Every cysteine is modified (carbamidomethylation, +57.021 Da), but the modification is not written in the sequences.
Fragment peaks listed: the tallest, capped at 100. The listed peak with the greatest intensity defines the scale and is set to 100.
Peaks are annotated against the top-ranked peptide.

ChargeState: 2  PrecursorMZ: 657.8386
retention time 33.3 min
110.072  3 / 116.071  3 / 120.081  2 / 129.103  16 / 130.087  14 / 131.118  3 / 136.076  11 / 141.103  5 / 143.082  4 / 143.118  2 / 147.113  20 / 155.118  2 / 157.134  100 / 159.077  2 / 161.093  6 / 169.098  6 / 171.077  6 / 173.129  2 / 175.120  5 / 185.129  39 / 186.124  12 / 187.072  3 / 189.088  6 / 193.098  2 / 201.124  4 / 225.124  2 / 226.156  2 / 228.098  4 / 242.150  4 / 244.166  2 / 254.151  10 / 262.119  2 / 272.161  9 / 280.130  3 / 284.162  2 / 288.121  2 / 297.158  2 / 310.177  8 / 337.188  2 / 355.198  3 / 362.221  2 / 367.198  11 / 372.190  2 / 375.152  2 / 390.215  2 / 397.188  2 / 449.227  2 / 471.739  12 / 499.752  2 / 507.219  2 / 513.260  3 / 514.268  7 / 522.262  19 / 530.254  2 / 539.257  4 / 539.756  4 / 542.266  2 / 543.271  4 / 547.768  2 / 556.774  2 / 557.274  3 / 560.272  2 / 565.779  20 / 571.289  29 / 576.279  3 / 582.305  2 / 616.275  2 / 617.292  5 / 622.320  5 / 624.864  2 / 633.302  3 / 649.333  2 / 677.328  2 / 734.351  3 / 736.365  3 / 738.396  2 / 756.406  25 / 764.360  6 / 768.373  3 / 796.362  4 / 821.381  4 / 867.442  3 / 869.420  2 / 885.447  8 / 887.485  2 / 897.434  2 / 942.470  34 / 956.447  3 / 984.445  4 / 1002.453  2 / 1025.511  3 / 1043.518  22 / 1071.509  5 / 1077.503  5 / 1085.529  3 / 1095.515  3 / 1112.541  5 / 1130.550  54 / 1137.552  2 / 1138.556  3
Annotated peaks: y3 +YKG at 367.198 | y5 +FG at 571.289 | y7 +KG at 756.406 | y8 +E at 885.447 | y9 +G at 942.470 | y9^2+ at 471.739 | y10 +T at 1043.518 | y10^2+ at 522.262 | y11 +S at 1130.550 | y11^2+ at 565.779 | y12^2+ +L at 622.320 | b2 +AL at 185.129 | b3 +S at 272.161 | y2-H2O at 186.124 | y8-H2O at 867.442 | y10-H2O at 1025.511 | y10-H2O^2+ at 513.260 | y11-H2O at 1112.541 | y11-H2O^2+ at 556.774 | b3-H2O at 254.151 | b4-H2O at 355.198 | b11-NH3^2+ at 547.768 | a2 at 157.134 | a3 at 244.166 | internal TG at 159.077 | internal ST-CO at 161.093 | internal ST-H2O at 171.077 | internal LS-CO at 173.129 | internal GE at 187.072 | internal ST at 189.088 | internal LS at 201.124 | internal GFG at 262.119 | internal TGE at 288.121 | internal GEKG at 372.190 | internal STGE at 375.152 | internal KGFG at 390.215 | F immonium at 120.081 | Y immonium at 136.076 | y11-H2O^2+ M+1 at 557.274
Matches:
  ALSTGEKGFGYKG [0.98]
Modifications: none
Error: +0.8 ppm
Backbone bonds with an ion: 8 of 12
Protein match: Peptidyl-prolyl cis-trans isomerase A (PPIA, P62937)
Residues: 38-50
Organism: Homo sapiens
Measured neutral mass: 1313.663 Da

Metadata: The biological material was derived from Homo sapiens. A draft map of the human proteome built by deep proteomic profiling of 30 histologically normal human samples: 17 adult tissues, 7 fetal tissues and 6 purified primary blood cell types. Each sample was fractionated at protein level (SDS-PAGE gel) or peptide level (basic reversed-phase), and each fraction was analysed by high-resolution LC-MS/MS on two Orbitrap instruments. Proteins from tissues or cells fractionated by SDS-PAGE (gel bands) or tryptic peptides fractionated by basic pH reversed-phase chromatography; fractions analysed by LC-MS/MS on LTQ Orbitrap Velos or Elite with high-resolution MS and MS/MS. Sample conditions: clinical group: histologically normal; time: adult; material: retina; extract: SDS-PAGE gel protein fractionation; method: gel fractionation, LTQ Orbitrap Elite; fraction: 21. Peptides were fragmented with HCD.